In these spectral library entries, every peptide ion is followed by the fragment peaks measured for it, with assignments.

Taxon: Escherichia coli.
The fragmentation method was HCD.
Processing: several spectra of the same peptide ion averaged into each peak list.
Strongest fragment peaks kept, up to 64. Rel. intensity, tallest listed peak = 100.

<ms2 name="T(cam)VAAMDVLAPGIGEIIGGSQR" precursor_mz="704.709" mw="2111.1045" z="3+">
<mz_array>155.081 169.133 173.128 175.119 187.071 197.128 199.180 201.123 223.155 229.118 240.170 251.150 258.145 268.165 272.159 286.141 325.187 390.209 426.236 447.231 454.229 487.225 489.767 504.252 530.755 532.311 539.304 541.261 546.308 549.314 553.297 574.819 592.325 612.335 617.336 624.335 639.341 640.330 696.383 730.420 753.413 792.344 806.441 821.455 824.450 830.425 859.463 863.378 864.472 889.472 916.484 939.467 962.448 978.524 995.506 1035.537 1036.525 1052.552 1059.503 1086.590 1091.609 1122.579 1148.630 1277.673</mz_array>
<intensity_array>6 7 4 10 12 5 5 4 4 6 8 3 10 6 3 3 6 4 6 21 18 3 6 100 4 6 4 3 9 7 4 12 10 6 82 3 8 24 7 23 16 8 5 4 54 5 9 13 3 4 32 13 5 25 9 3 4 6 28 3 9 4 5 13</intensity_array>
<assignment>"PG internal" "" "" "y1" "GE internal" "" "" "" "" "" "" "" "b2" "PGI internal" "" "" "PGIG internal" "y3" "" "y4" "PGIGE internal" "y5-NH3" "" "y5" "" "" "" "" "" "" "" "" "y12++" "" "y6" "" "" "" "" "y7" "" "" "" "" "" "" "y8" "" "" "" "y9" "" "" "" "" "" "" "" "" "y11" "" "" "" ""</assignment>
</ms2>
Chance of being right: 99%

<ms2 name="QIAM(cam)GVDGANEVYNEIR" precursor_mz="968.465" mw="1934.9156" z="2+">
<mz_array>90.095 101.071 110.071 112.087 120.081 129.066 129.102 136.075 137.116 141.066 155.081 155.117 158.092 159.076 167.092 169.133 175.119 181.060 184.108 185.127 196.144 197.128 198.087 212.102 212.139 214.154 224.139 240.133 242.149 266.149 271.176 274.103 283.176 288.202 294.144 295.176 311.171 369.697 403.229 408.223 426.197 436.218 453.245 501.277 506.307 507.291 524.318 531.287 535.286 650.314 694.351 738.388 785.487 793.419 907.446 922.460 923.440 1014.464 1036.504 1107.540 1164.562 1279.588 1435.677 1589.748</mz_array>
<intensity_array>33 28 38 13 15 48 32 44 32 17 79 15 25 25 18 24 99 44 12 28 44 59 49 33 32 75 20 15 21 15 12 26 28 63 16 15 27 14 15 27 19 25 17 12 12 100 42 17 15 12 37 33 54 35 14 16 21 14 26 12 91 94 17 12</intensity_array>
<assignment>"" "a1" "" "imm(R-NH3)" "" "" "" "imm(Y)" "" "" "" "" "y1-NH3" "" "" "" "y1" "" "" "" "" "" "" "" "" "a2" "b2-H2O" "" "b2" "" "y2-NH3" "" "" "y2" "" "b3-H2O" "" "" "" "" "" "" "" "" "" "" "" "y4" "" "" "y5" "" "" "y6" "" "y7" "" "b10" "y8" "y9" "y10" "y11" "y13" ""</assignment>
</ms2>
Chance of being right: 99%

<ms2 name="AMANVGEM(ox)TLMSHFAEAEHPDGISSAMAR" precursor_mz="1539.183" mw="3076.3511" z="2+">
<mz_array>102.055 104.053 110.072 120.081 127.087 129.102 136.076 141.066 158.092 169.061 175.090 175.117 185.165 186.087 186.124 187.071 187.144 199.180 201.123 203.085 213.159 214.118 215.139 225.099 233.095 257.132 270.108 274.122 285.160 317.127 318.108 328.168 343.142 388.160 401.146 419.156 442.212 487.231 502.745 571.274 575.321 622.296 766.398 771.352 772.335 792.403 844.887 859.057 859.384 859.715 907.429 909.393 913.416 956.933 975.518 1004.484 1022.452 1078.996 1129.529 1141.542 1270.583 1288.570 1341.620 1541.700</mz_array>
<intensity_array>9 25 76 12 99 8 19 12 7 7 85 19 13 39 21 12 9 8 7 66 9 11 9 8 6 6 6 13 9 9 6 7 9 11 7 8 9 8 13 9 6 20 13 10 9 40 14 6 12 8 16 6 14 20 14 100 17 8 7 16 6 7 8 7</intensity_array>
<assignment>"imm(E)" "imm(M)" "imm(H)" "imm(F)" "" "" "" "" "y1-NH3" "GE-H2O internal" "a2" "y1" "" "AN internal" "NV-CO internal" "GE internal" "TL-CO internal" "" "IS internal" "b2" "" "NV internal" "TL internal" "SH internal" "" "" "PDG internal" "b3" "ANV internal" "MAN internal" "" "" "" "b4" "" "" "" "b5" "" "" "" "y6" "" "y15++" "" "y8" "y16++" "" "" "" "y9" "" "y17++" "y18++" "" "y10" "y19++" "y20++" "y21++" "y11" "y12" "" "y13" "y15"</assignment>
</ms2>
Chance of being right: 98%